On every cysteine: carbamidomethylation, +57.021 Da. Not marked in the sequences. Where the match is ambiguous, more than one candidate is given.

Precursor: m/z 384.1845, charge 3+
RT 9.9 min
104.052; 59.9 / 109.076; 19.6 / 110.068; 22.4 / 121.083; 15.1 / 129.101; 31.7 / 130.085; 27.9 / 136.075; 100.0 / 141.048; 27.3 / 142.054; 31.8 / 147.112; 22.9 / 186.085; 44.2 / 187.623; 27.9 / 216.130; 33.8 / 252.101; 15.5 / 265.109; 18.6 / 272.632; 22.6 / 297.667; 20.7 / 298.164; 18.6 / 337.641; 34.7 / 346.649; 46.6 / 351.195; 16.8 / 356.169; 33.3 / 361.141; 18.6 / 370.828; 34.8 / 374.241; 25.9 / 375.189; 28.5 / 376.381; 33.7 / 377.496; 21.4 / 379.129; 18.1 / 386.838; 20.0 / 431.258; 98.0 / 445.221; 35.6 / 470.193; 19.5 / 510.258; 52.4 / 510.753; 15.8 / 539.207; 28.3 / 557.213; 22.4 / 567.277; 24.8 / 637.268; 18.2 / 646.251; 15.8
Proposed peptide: MGHGSSYGAGVK - fairly confident
Modified residues: none
Formula: C48H75N15O16S
Theoretical neutral mass: 1149.5237 Da
Error: +6.9 ppm
Share of listed intensity explained: 42%
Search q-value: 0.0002
Ions assigned: 147.11 -> y1 | 374.24 -> y4 | 187.62 -> y4²⁺ | 431.26 -> y5 | 297.67 -> y6²⁺ | 510.26 -> y11²⁺ | 557.21 -> b6 | 129.10 -> y1-H2O | 130.09 -> y1-NH3 | 539.21 -> b6-H2O | 104.05 -> imm. M | 136.08 -> imm. Y

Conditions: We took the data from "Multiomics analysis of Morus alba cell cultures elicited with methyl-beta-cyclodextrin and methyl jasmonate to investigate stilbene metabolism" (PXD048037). The sample comes from Morus alba. enzyme=trypsin. Fragmentation by CID; spectra measured on 6550 iFunnel Q-TOF LC/MS.